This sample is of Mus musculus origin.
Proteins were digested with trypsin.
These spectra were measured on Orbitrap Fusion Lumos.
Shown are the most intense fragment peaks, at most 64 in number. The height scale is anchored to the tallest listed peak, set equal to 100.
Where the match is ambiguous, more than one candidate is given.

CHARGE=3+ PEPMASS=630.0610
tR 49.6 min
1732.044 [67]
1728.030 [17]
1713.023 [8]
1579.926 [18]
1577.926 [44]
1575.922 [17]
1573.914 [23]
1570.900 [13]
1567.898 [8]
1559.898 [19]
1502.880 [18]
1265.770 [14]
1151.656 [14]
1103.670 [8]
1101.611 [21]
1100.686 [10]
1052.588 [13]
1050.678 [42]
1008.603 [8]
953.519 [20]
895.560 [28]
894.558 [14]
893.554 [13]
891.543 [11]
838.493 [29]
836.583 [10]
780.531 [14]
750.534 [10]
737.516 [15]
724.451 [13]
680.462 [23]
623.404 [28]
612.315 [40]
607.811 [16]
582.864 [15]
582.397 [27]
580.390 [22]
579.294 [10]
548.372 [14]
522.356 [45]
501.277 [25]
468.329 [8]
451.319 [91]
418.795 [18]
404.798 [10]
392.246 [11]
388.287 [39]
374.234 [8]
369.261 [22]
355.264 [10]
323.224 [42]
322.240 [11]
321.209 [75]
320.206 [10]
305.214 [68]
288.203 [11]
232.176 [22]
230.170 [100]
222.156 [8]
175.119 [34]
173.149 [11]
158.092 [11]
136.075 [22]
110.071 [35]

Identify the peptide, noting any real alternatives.
* [TMTpro]-K[TMTpro]VVDNTTAK[TMTpro]	99%

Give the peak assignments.
y1 at 451.32; y2 at 522.36; y3 at 623.40; y4 at 724.45; y5 at 838.49; y6 at 953.52; y7 at 1052.59; y8 at 1151.66; b1 at 737.52; b1++ at 369.26; b2 at 836.58; b2++ at 418.80; b3++ at 468.33; b4 at 1050.68; b5++ at 582.86; b6 at 1265.77; cleaved tag at 305.21

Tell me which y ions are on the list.
y1, y2, y3, y4, y5, y6, y7 and y8.

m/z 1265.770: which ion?
At m/z 1265.770: b6, corresponding to the first 6 residues (KVVDNT), charge 1+.

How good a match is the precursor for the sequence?
That is an error of 0.0 ppm, since the calculated m/z is 630.0610.

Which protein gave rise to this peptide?
Ras-related protein Rab-1B (Rab1b, Q9D1G1), residues 129 to 137.